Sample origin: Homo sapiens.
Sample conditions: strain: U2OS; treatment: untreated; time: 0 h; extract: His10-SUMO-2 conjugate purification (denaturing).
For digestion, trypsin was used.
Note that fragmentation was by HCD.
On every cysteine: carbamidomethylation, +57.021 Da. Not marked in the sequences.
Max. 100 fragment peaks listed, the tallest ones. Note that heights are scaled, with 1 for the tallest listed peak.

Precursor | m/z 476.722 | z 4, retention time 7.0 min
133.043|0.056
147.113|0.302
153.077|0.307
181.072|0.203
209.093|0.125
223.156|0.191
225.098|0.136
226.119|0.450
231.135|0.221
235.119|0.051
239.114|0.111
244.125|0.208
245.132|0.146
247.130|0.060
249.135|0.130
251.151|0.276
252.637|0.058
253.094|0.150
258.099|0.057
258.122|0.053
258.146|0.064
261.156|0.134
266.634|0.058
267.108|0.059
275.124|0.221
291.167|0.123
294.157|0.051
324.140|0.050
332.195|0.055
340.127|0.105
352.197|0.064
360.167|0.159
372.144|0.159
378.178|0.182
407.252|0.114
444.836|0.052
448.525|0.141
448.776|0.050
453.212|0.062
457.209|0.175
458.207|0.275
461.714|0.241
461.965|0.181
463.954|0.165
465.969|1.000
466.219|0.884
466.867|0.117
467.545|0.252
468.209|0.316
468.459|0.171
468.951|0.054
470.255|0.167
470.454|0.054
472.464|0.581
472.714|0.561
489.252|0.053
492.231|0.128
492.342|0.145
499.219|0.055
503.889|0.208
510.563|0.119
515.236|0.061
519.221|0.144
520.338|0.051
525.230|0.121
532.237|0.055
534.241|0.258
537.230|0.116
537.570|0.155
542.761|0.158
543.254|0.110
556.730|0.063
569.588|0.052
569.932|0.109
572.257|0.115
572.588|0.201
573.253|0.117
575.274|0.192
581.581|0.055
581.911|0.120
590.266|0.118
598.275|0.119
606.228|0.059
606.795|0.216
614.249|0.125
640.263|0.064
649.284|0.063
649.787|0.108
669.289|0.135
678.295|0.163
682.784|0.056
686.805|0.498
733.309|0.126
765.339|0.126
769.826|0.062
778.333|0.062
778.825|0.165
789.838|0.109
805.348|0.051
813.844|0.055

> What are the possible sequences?
[Carbamyl]-HLTHCQSRHNEEANK (0.99)

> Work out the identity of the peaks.
133.043 is imm C(cam) | 147.113 is y1 | 153.077 is a1 | 181.072 is b1 | 244.125 is y2-17 | 261.156 is y2 | 266.634 is b4^2 | 294.157 is b2 | 332.195 is y3 | 352.197 is int LTH | 458.207 is y11^3 | 472.464 is precursor-17^4 | 472.714 is precursor-17^4 isotope | 503.889 is y12^3 | 532.237 is b8^2 | 534.241 is y9-17^2 | 537.570 is y13^3 | 542.761 is y9^2 | 572.257 is y5-18 | 573.253 is y5-17 | 575.274 is y14^3 | 598.275 is y10-17^2 | 606.795 is y10^2 | 649.284 is b10-17^2 | 678.295 is y11-17^2 | 686.805 is y11^2 | 778.333 is b12-17^2 | 813.844 is b13-17^2

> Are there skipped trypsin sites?
The sequence shows 1: after R8.